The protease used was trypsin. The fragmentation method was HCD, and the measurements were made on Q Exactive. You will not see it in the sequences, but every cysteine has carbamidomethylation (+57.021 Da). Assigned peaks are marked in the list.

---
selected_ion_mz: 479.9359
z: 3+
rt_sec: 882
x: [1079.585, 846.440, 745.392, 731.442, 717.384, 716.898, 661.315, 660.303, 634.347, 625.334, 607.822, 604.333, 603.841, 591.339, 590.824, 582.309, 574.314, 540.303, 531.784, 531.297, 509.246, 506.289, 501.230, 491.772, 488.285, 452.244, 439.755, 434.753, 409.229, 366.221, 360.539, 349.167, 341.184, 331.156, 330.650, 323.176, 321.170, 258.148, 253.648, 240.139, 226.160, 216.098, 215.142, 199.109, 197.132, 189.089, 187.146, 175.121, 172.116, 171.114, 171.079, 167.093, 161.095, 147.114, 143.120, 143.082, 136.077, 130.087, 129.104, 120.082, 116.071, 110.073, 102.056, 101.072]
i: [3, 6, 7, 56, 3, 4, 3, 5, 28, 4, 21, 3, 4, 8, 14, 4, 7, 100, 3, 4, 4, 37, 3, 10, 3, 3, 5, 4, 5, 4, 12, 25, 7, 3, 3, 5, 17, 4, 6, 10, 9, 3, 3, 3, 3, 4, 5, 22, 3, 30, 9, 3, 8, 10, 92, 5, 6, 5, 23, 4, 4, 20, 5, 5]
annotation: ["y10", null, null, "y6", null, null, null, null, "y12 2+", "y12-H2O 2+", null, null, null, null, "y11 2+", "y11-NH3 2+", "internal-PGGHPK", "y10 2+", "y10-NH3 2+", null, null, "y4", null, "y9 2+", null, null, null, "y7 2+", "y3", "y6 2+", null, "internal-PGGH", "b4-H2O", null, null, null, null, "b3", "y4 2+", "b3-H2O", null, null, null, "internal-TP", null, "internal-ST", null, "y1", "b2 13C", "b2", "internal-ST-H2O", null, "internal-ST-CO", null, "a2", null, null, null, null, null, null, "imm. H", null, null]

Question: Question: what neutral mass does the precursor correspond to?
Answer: Using (m/z − 1.00728) × 3, the mass is 1436.786 Da.

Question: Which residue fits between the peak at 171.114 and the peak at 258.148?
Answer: Here the gap is 87.034, a match for serine (S) with its residue mass of 87.032.

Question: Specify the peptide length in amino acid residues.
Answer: 14 residues long.

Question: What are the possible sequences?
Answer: GLSTPGGHPKPPHR (99%)